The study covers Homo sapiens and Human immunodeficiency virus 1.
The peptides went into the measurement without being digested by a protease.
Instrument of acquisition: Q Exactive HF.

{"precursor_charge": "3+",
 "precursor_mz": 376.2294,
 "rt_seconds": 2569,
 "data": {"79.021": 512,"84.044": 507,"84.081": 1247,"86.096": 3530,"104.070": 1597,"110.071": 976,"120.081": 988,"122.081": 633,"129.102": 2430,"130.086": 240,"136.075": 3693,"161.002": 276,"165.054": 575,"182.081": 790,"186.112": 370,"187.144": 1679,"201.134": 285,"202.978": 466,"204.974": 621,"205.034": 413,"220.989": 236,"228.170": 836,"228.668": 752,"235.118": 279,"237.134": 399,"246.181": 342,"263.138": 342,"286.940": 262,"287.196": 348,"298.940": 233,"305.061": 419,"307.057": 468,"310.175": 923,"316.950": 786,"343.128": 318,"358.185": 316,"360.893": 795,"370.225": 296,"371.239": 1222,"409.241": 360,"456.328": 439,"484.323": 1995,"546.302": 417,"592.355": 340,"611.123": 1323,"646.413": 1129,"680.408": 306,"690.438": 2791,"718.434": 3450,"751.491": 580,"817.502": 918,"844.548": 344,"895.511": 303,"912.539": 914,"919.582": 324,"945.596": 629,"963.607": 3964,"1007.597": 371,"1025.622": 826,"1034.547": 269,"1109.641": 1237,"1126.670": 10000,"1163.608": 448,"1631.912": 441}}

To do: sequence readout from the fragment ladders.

From precursor m/z 376.2294 and charge 3+, the neutral mass comes to 1125.666 Da.

y series, read from the C-terminus, starting from water plus a proton (19.018):
y1 182.081: +163.063 = Y
y2 310.175: +128.094 = K
y3 409.241: +99.066 = V
y4 546.302: +137.061 = H
y 912.539: +366.237 = a gap of unknown composition
y 1025.622: +113.083 = L/I
MH+ exceeds the last y ion by 101.05, corresponding to T

b series, N-terminal residue first, counted from a proton (1.007):
b 371.239: +370.232 = a gap of unknown composition
b 484.323: +113.084 = L/I
b 718.434: +234.111 = a mass that would fit A + Y, or F + S, or H + P
b 817.502: +99.068 = V
b 945.596: +128.094 = K
What is left from the last b ion to MH+ less water: 163.07 = Y

From b 371.239, y 912.539 and the neutral mass: 156.10 = R
From b 484.323, y 546.302 and the neutral mass: 97.06 = P

The match is the peptide TIRLPHVKY. Its calculated mass is 1125.666 Da. These steps cannot tell L from I.

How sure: 99%
Assigned peaks: immonium K-NH3 84.081; immonium L/I 86.096; immonium H 110.071; immonium Y 136.075; y1 182.081; a2 187.144; y2 310.175; precursor-H2O³⁺ 370.225; b3 371.239; y3 409.241; a4 456.328; b4 484.323; y4 546.302; a6 690.438; b6 718.434; b7 817.502; y7-NH3 895.511; y7 912.539; b8 945.596; y8 1025.622; precursor 1126.670